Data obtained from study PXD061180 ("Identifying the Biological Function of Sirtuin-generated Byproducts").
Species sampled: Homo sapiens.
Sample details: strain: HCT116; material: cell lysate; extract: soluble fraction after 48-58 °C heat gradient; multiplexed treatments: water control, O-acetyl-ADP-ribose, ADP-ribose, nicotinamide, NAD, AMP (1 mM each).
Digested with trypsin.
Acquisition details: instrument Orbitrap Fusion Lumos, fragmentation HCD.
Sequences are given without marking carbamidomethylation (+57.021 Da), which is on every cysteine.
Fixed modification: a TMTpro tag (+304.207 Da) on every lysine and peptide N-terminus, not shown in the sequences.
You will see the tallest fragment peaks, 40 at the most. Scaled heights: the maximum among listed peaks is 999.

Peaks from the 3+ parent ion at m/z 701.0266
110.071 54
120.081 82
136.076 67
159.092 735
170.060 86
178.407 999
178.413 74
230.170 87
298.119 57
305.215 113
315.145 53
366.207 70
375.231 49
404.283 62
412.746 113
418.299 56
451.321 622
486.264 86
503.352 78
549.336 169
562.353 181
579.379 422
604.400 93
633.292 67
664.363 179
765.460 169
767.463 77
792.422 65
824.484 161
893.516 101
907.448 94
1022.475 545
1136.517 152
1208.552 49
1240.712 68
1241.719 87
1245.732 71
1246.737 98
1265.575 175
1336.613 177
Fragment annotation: 159.09 -> imm. W | 451.32 -> y1 | 1022.48 -> b6 | 579.38 -> y2 | 562.35 -> y2-NH3 | 664.36 -> b3 | 1336.61 -> b9 | 1265.58 -> b8 | 549.34 -> b2 | 765.46 -> y3 | 305.22 -> intact tag | 893.52 -> y5 | 907.45 -> b5 | 120.08 -> imm. F | 792.42 -> b4 | 315.15 -> WQ internal | 1208.55 -> b7
Leading candidate: PFDQDDWGAWQK
Conf.: 0.99
Also possible: none in contention
Formula: C85[13C]14H139N19[15N]4O27; Mass error: +0.8 ppm; Explained intensity: 58%; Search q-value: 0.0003; Organism: Homo sapiens; Observed mass: 2100.058 Da; Order taken from the database: P1-F2